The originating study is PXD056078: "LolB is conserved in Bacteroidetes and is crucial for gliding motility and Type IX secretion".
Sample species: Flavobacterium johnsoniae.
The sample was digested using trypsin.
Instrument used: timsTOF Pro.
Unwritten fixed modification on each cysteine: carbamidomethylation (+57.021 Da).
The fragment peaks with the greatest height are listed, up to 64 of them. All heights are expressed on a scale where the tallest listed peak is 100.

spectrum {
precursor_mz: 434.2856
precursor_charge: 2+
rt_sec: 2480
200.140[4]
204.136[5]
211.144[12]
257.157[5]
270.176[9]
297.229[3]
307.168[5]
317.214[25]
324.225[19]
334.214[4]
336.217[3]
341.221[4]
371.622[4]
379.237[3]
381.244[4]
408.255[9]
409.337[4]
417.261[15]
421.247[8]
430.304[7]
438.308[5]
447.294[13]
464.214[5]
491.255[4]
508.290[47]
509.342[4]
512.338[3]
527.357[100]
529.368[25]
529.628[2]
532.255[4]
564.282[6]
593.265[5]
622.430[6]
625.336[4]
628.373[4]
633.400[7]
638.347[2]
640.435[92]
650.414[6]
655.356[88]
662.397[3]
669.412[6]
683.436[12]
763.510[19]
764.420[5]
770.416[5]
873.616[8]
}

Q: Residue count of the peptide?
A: It has 8 residues.

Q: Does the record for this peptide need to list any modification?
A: No modifications to list.

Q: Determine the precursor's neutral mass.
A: Subtract 1.00728 from the m/z and multiply the result by 2: 866.557 Da.

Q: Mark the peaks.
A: y2+ (204.136); y3+ (317.214); y4+ (430.304); y5+ (527.357); y6+ (640.435); b3+ (341.221); b4-NH3+ (421.247); a2+ (200.140)

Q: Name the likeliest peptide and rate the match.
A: NILPLIGK
Probability correct: 99%
Close rivals: none found

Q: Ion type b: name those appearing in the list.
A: b3.